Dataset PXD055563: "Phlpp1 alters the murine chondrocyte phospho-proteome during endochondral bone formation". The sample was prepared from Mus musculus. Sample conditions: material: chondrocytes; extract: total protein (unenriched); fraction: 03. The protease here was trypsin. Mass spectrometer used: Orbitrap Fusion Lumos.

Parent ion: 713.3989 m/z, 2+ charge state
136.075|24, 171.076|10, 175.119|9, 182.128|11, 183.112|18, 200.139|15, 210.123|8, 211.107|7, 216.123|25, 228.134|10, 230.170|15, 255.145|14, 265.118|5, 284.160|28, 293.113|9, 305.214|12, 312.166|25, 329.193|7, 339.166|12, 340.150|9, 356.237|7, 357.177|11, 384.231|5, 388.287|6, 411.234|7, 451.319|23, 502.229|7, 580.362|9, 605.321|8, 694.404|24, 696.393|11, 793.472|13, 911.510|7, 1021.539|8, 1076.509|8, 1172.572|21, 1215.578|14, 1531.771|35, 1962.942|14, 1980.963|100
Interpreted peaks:
136.075: Imm-Y
200.139: a2
210.123: b2-18
211.107: b2-17
228.134: b2
305.214: whole tag
339.166: b3-18
340.150: b3-17
357.177: b3
451.319: y1
502.229: b4-18
580.362: y2
694.404: y3
793.472: y4
Proposed peptide: QVEYLVNEK(+304.21)
Match confidence: firm, 99%
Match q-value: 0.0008; Source protein: Aspartate aminotransferase, cytoplasmic (Got1, P05201); Residues: 370-378; Protein's organism: Mus musculus; Precursor neutral mass: 1424.783 Da